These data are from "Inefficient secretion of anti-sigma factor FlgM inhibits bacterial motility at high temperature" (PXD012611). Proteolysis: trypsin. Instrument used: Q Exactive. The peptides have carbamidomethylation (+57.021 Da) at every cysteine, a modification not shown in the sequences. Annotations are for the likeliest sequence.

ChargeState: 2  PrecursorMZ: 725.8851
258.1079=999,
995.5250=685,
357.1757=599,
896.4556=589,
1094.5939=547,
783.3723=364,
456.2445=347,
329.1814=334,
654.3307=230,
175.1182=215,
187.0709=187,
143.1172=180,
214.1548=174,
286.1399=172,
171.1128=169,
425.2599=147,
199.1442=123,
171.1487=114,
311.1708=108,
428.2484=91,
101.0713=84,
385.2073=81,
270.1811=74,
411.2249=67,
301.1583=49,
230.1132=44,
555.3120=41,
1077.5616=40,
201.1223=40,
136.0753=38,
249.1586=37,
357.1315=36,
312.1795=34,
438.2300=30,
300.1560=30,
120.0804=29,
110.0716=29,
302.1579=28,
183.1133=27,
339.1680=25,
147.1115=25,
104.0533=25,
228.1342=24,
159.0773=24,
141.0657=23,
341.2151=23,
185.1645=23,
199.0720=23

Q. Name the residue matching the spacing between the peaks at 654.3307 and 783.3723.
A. Gap: 129.0416 | Match: glutamate (E) | Residue mass: 129.0426

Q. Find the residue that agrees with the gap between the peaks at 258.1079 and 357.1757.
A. The match is valine (V): gap 99.0678, residue mass 99.0684.

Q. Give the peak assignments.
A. y1 +R at 175.1182 | y2 +H at 312.1795 | y3 +L at 425.2599 | y5 +ND at 654.3307 | y6 +E at 783.3723 | y7 +L at 896.4556 | y8 +V at 995.5250 | y9 +V at 1094.5939 | b2 +AD at 187.0709 | b3 +A at 258.1079 | b4 +V at 357.1757 | b5 +V at 456.2445 | b6 +V at 555.3120 | y9-NH3 at 1077.5616 | b4-H2O at 339.1680 | b5-H2O at 438.2300 | a2 at 159.0773 | a3 at 230.1132 | a4 at 329.1814 | a5 at 428.2484 | internal AV-CO at 143.1172 | internal AV at 171.1128 | internal VV-CO at 171.1487 | internal VV at 199.1442 | internal AVV at 270.1811 | internal DAV at 286.1399 | internal DAVV at 385.2073 | Imm-H at 110.0716

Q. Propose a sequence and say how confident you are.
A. ADAVVVLENDLHR (high)

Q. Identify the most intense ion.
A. That's b3 at m/z 258.1079, in other words the first 3 residues (ADA), charge 1+.

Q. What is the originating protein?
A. NADH-quinone oxidoreductase subunit G (nuoG, Q8XCX2), residues 561 to 573.